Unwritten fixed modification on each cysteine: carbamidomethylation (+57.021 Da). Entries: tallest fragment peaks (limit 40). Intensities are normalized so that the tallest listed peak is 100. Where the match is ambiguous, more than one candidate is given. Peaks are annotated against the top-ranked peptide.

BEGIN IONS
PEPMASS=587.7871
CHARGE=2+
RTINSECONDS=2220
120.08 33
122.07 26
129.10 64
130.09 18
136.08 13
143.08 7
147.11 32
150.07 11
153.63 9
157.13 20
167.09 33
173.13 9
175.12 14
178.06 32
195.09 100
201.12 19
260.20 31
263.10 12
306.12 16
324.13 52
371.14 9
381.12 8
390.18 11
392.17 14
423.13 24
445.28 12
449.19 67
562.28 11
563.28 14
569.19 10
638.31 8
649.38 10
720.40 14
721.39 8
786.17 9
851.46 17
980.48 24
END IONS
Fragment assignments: 147.11 [y1] | 260.20 [y2] | 445.28 [y5] | 720.40 [y8] | 851.46 [y9] | 980.48 [y10] | 195.09 [b2] | 324.13 [b3] | 129.10 [y1-H2O] | 130.09 [y1-NH3] | 306.12 [b3-H2O] | 449.19 [b10-H2O 2+] | 167.09 [a2] | 120.08 [imm. F]
Candidate peptides:
1. GHEMAGFGGAIK 99%
Modified residues: none
Calculated monoisotopic mass: 1173.5601 Da
Explained intensity: 63%
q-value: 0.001

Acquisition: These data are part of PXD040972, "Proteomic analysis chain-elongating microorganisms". Conditions of this sample: organism: Clostridium kluyveri-dominated enrichment culture; material: cell pellet; medium: mineral medium. Digested with trypsin. Data were collected with HCD fragmentation on Q Exactive.